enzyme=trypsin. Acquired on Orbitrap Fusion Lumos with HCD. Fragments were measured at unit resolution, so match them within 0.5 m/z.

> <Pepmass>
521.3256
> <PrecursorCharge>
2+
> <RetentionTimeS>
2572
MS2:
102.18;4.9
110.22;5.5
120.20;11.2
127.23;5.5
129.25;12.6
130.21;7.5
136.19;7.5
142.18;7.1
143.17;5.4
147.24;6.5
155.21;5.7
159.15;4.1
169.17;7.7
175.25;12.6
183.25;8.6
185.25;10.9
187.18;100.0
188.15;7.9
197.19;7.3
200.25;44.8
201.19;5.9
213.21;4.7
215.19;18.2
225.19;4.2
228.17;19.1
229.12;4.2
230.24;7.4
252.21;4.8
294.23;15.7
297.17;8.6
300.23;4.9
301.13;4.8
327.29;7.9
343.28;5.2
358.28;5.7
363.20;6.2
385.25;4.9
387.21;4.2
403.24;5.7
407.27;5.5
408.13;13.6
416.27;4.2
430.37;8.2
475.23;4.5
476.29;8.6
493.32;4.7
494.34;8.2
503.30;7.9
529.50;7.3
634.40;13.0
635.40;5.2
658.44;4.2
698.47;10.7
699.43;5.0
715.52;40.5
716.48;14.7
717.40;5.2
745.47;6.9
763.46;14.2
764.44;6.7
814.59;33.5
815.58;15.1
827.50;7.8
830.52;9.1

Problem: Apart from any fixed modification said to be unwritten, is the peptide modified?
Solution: The answer is no.

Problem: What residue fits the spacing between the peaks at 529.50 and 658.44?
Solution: A residue mass of 129.04, that of glutamate (E), matches the observed gap of 128.94.

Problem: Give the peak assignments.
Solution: 175.25: y1+, 200.25: a2+, 228.17: b2+, 327.29: b3+, 408.13: y7++, 416.27: y3+, 529.50: y4+, 658.44: y5+, 698.47: y6-NH3+, 699.43: y6-NH3+ isotope, 715.52: y6+, 716.48: y6+ isotope, 814.59: y7+, 815.58: y7+ isotope

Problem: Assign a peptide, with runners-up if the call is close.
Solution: NLVGEIIKR - 99%

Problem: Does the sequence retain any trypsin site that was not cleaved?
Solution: 1 missed, following K8.